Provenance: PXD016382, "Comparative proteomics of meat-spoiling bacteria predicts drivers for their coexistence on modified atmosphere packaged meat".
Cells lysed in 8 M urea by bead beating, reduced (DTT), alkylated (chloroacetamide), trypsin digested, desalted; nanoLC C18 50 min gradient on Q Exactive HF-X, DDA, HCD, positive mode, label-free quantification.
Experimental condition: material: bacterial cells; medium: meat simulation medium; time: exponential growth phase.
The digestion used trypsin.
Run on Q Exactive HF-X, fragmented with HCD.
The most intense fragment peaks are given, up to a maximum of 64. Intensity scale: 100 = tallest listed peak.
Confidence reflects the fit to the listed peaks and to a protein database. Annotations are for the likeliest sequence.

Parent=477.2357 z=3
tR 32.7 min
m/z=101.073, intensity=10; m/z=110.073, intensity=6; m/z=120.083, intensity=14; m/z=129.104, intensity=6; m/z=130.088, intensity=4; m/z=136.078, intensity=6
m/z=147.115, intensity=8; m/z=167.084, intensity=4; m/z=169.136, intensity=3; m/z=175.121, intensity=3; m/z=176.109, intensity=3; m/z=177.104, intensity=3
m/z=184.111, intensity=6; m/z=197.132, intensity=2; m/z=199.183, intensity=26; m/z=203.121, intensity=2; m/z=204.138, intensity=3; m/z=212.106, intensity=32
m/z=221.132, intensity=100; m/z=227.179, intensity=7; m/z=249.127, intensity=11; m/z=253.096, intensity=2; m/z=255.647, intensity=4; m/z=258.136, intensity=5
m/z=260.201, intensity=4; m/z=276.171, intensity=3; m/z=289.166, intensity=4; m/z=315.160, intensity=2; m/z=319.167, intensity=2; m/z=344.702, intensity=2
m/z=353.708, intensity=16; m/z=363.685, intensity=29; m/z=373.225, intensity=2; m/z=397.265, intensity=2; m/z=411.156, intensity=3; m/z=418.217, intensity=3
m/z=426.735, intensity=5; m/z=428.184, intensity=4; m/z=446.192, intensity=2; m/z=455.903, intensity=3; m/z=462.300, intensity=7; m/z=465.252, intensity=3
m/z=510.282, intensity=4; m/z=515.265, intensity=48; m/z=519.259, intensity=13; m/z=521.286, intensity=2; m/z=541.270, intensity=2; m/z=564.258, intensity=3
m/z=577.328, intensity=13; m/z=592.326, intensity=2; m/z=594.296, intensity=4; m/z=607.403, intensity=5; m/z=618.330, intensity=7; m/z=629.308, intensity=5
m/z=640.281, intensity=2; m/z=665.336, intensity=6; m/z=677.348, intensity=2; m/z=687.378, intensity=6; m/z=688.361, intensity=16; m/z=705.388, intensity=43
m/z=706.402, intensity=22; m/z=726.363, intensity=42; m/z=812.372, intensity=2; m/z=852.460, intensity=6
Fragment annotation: 110.073: imm H | 175.121: y1 | 253.096: b2 | 276.171: y2 | 455.903: parent-64(3+) | 465.252: b4 | 519.259: y5 | 594.296: b5 | 618.330: y6 | 665.336: b6 | 812.372: b7
Call: HDIVEAM[Oxidation]VGGETR
Assignment confidence: fairly confident
Could also be: none close
Modifications: oxidation on M7 | Formula: C58H96N18O22S | Precursor mass error: +13.0 ppm | Measured neutral mass: 1428.685 Da